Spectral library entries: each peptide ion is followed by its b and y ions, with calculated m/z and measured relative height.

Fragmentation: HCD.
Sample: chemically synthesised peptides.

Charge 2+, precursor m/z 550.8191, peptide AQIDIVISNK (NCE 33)
147.1128, 16 (y1)
200.1030, 100 (b2)
261.1557, 13 (y2)
313.1870, 4 (b3)
348.1878, 52 (y3)
428.2140, 7 (b4)
461.2718, 35 (y4)
560.3402, 31 (y5)
640.3665, 3 (b6)
673.4243, 19 (y6)
788.4512, 50 (y7)
901.5353, 68 (y8)

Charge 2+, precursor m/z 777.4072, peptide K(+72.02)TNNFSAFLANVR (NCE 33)
175.1190, 18 (y1)
302.1711, 18 (b2)
388.2303, 10 (y3)
416.2140, 9 (b3)
459.2674, 22 (y4)
530.2569, 10 (b4)
572.3515, 20 (y5)
677.3253, 11 (b5)
719.4199, 32 (y6)
764.3574, 2 (b6)
790.4570, 36 (y7)
877.4890, 100 (y8)
1024.5575, 46 (y9)
1138.6003, 29 (y10)
1252.6433, 56 (y11)
1353.6909, 30 (y12)

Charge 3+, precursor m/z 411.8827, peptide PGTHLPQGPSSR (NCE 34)
155.0815, 8 (b2)
175.1190, 55 (y1)
197.0977, 8 (b4 2+)
223.6215, 10 (y4 2+)
252.1323, 6 (y5 2+)
253.6397, 4 (b5 2+)
256.1292, 6 (b3)
262.1510, 7 (y2)
302.1661, 3 (b6 2+)
349.1830, 16 (y3)
364.6879, 12 (y7 2+)
366.1954, 8 (b7 2+)
393.1881, 59 (b4)
446.2358, 29 (y4)
503.2572, 100 (y5)
506.2722, 29 (b5)
530.2645, 22 (b11 2+)
631.3158, 34 (y6)
728.3686, 60 (y7)
841.4526, 5 (y8)

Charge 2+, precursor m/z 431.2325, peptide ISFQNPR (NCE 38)
175.1190, 16 (y1)
201.1234, 13 (b2)
272.1717, 32 (y2)
386.2146, 20 (y3)
514.2732, 35 (y4)
661.3416, 40 (y5)
748.3737, 100 (y6)

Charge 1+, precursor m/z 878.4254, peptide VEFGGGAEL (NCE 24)
229.1183, 5 (b2)
261.1445, 5 (y2)
446.2245, 12 (y5)
490.2296, 11 (b5)
503.2460, 30 (y6)
547.2511, 16 (b6)
618.2882, 77 (b7)
650.3144, 90 (y7)
747.3308, 100 (b8)
779.3570, 5 (y8)

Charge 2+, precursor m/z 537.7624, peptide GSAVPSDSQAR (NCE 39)
145.0608, 2 (b2)
175.1190, 10 (y1)
216.0979, 20 (b3)
246.1561, 1 (y2)
315.1663, 3 (b4)
380.6828, 12 (y7 2+)
461.2467, 23 (y4)
576.2736, 7 (y5)
663.3057, 17 (y6)
760.3584, 100 (y7)
859.4268, 2 (y8)

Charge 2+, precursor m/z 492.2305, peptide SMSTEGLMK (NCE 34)
147.1128, 22 (y1)
219.0798, 21 (b2)
278.1533, 26 (y2)
306.1118, 3 (b3)
383.1942, 1 (y7 2+)
391.2374, 6 (y3)
448.2588, 22 (y4)
577.3014, 14 (y5)
678.3491, 16 (y6)
706.3076, 3 (b7)
765.3811, 100 (y7)
896.4216, 4 (y8)

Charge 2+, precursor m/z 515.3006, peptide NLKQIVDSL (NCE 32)
132.1019, 100 (y1)
219.1339, 89 (y2)
228.1343, 24 (b2)
334.1609, 9 (y3)
356.2292, 21 (b3)
484.2878, 51 (b4)
597.3719, 63 (b5)
696.4403, 29 (b6)
802.4669, 25 (y7)
811.4672, 27 (b7)
898.4993, 20 (b8)

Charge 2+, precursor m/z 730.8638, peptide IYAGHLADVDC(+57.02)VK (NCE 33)
147.1128, 68 (y1)
246.1812, 29 (y2)
277.1547, 44 (b2)
406.2119, 48 (y3)
521.2388, 25 (y4)
528.7607, 60 (y9 2+)
542.2722, 53 (b5)
557.2715, 22 (y10 2+)
592.7900, 35 (y11 2+)
620.3073, 44 (y5)
655.3562, 27 (b6)
674.3217, 34 (y12 2+)
726.3933, 14 (b7)
735.3342, 35 (y6)
806.3713, 100 (y7)
841.4203, 23 (b8)
919.4553, 96 (y8)
940.4887, 14 (b9)
1055.5156, 37 (b10)
1056.5143, 28 (y9)
1113.5358, 28 (y10)
1184.5729, 50 (y11)
1314.6147, 7 (b12)

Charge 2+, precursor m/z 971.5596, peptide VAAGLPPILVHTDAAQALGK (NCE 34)
147.1128, 7 (y1)
171.1128, 13 (b2)
204.1343, 24 (y2)
242.1499, 14 (b3)
299.1714, 26 (b4)
317.2183, 16 (y3)
388.2554, 12 (y4)
412.2554, 10 (b5)
506.2645, 2 (y10 2+)
509.3082, 3 (b6)
516.3140, 2 (y5)
587.3511, 4 (y6)
658.3882, 9 (y7)
717.4092, 12 (y14 2+)
765.9355, 100 (y15 2+)
773.4152, 4 (y8)
874.4629, 15 (y9)
1011.5218, 34 (y10)
1110.5902, 11 (y11)
1223.6743, 13 (y12)
1433.8110, 26 (y14)
1530.8639, 78 (y15)
1625.9010, 3 (b17)

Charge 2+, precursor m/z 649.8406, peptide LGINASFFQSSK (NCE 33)
147.1128, 8 (y1)
171.1128, 25 (b2)
234.1448, 13 (y2)
284.1969, 10 (b3)
321.1768, 42 (y3)
372.1898, 1 (y6 2+)
398.2398, 8 (b4)
449.2354, 29 (y4)
469.2769, 7 (b5)
596.3038, 49 (y5)
743.3723, 44 (y6)
830.4043, 100 (y7)
901.4414, 59 (y8)
1015.4843, 94 (y9)
1128.5684, 5 (y10)
1185.5898, 22 (y11)

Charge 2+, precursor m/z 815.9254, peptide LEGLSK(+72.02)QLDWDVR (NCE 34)
175.1190, 29 (y1)
243.1339, 39 (b2)
274.1874, 100 (y2)
300.1554, 69 (b3)
389.2143, 16 (y3)
413.2395, 3 (b4)
500.2715, 2 (b5)
566.2933, 4 (y8 2+)
575.2936, 46 (y4)
609.8093, 2 (y9 2+)
690.3206, 40 (y5)
700.3876, 2 (b6)
803.4046, 49 (y6)
828.4462, 3 (b7)
931.4632, 65 (y7)
1056.5571, 2 (b9)
1131.5793, 43 (y8)
1218.6113, 100 (y9)
1331.6954, 7 (y10)
1388.7168, 41 (y11)
1517.7594, 5 (y12)

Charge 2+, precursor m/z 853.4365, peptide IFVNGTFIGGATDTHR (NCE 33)
175.1190, 37 (y1)
261.1598, 63 (b2)
312.1779, 12 (y2)
413.2256, 19 (y3)
757.3588, 20 (y7)
814.3802, 100 (y8)
927.4643, 38 (y9)
1074.5327, 34 (y10)
1175.5803, 20 (y11)
1232.6018, 14 (y12)

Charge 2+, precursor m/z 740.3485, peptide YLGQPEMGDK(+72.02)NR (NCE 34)
175.1190, 11 (y1)
277.1547, 30 (b2)
289.1619, 2 (y2)
334.1761, 8 (b3)
462.2347, 4 (b4)
489.2780, 14 (y3)
509.7347, 11 (y8 2+)
604.3049, 2 (y4)
661.3264, 14 (y5)
792.3669, 15 (y6)
921.4095, 8 (y7)
1018.4622, 100 (y8)
1146.5208, 1 (y9)
1203.5422, 25 (y10)